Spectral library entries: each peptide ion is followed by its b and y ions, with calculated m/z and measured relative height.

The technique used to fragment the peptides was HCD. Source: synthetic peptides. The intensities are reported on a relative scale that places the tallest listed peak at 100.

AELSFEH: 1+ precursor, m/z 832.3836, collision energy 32
[
#1 156.077[100] y1
#2 201.087[26] b2
#3 285.119[45] y2
#4 314.171[14] b3
#5 401.203[15] b4
#6 432.188[28] y3
#7 519.220[27] y4
#8 632.304[22] y5
]

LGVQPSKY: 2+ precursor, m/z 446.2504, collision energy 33
[
#1 171.113[21] b2
#2 182.081[13] y1
#3 270.181[12] b3
#4 310.176[30] y2
#5 397.208[17] y3
#6 494.261[100] y4
#7 622.320[6] y5
#8 721.388[4] y6
#9 778.409[40] y7
]

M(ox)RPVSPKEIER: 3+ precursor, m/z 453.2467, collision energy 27
[
#1 175.119[22] y1
#2 386.222[78] y6^2
#3 417.246[33] y3
#4 429.738[11] y7^2
#5 471.247[22] b8^2
#6 500.265[22] b4
#7 527.789[11] b9^2
#8 546.288[100] y4
#9 587.297[89] b5
#10 674.383[22] y5
#11 771.436[22] y6
]

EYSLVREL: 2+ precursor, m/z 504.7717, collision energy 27
[
#1 132.102[9] y1
#2 293.113[7] b2
#3 315.203[4] y5^2
#4 358.719[3] y6^2
#5 380.145[3] b3
#6 417.246[47] y3
#7 440.250[1] y7^2
#8 516.314[93] y4
#9 629.398[31] y5
#10 716.430[100] y6
#11 748.399[2] b6
#12 877.441[3] b7
#13 879.493[4] y7
]

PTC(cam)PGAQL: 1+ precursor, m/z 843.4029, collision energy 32
[
#1 199.108[3] b2
#2 260.160[6] y2
#3 331.198[2] y3
#4 359.138[17] b3
#5 456.191[2] b4
#6 485.272[100] y5
#7 513.213[6] b5
#8 584.250[13] b6
#9 645.302[19] y6
#10 712.308[10] b7
]

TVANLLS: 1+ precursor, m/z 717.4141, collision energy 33
[
#1 201.123[76] b2
#2 219.134[7] y2
#3 272.160[34] b3
#4 386.203[78] b4
#5 499.287[100] b5
#6 612.372[13] b6
]

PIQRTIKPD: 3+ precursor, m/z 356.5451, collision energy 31
[
#1 211.144[3] b2
#2 231.098[100] y2
#3 248.156[2] b4^2
#4 298.679[4] b5^2
#5 339.203[2] b3
#6 355.221[1] b6^2
#7 359.193[6] y3
#8 419.269[10] b7^2
#9 429.246[20] y7^2
#10 485.788[33] y8^2
#11 596.352[3] b5
#12 709.436[3] b6
#13 729.425[2] y6
#14 857.484[2] y7
]

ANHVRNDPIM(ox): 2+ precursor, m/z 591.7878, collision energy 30
[
#1 166.053[83] y1
#2 186.087[6] b2
#3 279.137[10] y2
#4 323.146[31] b3
#5 376.190[53] y3
#6 404.196[51] b7^2
#7 422.215[8] b4
#8 452.723[100] b8^2
#9 491.217[6] y4
#10 499.248[73] y8^2
#11 509.265[44] b9^2
#12 556.269[16] y9^2
#13 578.316[6] b5
#14 761.361[25] y6
#15 807.386[91] b7
#16 860.429[24] y7
#17 904.438[11] b8
#18 997.488[12] y8
#19 1017.522[45] b9
]

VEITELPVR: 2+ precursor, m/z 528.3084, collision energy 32
[
#1 175.119[6] y1
#2 229.118[74] b2
#3 342.202[4] b3
#4 357.711[2] y6^2
#5 371.240[24] y3
#6 443.250[2] b4
#7 484.324[31] y4
#8 572.293[2] b5
#9 613.367[36] y5
#10 714.414[94] y6
#11 827.499[100] y7
#12 956.541[18] y8
]

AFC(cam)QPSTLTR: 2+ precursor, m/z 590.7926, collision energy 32
[
#1 175.119[4] y1
#2 219.113[10] b2
#3 276.167[2] y2
#4 337.695[2] y6^2
#5 379.143[13] b3
#6 389.251[2] y3
#7 481.740[1] y8^2
#8 490.298[2] y4
#9 577.330[3] y5
#10 674.383[100] y6
#11 802.442[13] y7
#12 962.472[13] y8
]